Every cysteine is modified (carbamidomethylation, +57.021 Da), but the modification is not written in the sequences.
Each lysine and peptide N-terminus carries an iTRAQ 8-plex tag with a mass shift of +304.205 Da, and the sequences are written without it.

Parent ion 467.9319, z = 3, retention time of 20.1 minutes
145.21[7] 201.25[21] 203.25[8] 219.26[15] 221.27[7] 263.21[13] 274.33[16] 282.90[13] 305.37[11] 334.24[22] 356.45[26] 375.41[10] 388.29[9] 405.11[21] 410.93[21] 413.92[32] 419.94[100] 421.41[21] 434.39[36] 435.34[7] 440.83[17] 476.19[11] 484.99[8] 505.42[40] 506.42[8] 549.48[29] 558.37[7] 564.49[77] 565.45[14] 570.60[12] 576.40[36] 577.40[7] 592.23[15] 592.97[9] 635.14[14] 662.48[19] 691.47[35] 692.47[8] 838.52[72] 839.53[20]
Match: EAADM[Oxidation]LK, probability 0.98
PTMs: oxidation on M5
Molecular formula: C46[13C]14H104N14[15N]2O19S
Monoisotopic mass: 1400.7795 Da
Precursor mass error: -4.0 ppm
Intensity explained: 65%
Bond coverage: 5 of 6
From protein: Dynamin-1-like protein (Dnm1l, O35303)
Location: 731-737
Stretches of unproven order: L6-K7
Explained peaks: 564.49 y2; 282.90 y2(2+); 356.45 y3(2+); 413.92 y4(2+); 484.99 y6(2+); 434.39 b1; 505.42 b2; 576.40 b3; 691.47 b4; 838.52 b5; 419.94 b5(2+); 558.37 b3-18; 410.93 b5-18(2+); 435.34 b1+i; 506.42 b2+i; 565.45 y2+i; 577.40 b3+i; 692.47 b4+i; 839.53 b5+i

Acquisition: Sample source (organism): Rattus rattus. Proteolytic enzyme: trypsin. The fragmentation method was CID, and the measurements were made on LTQ Orbitrap Velos. Fragments were measured at unit resolution, so match them within 0.5 m/z.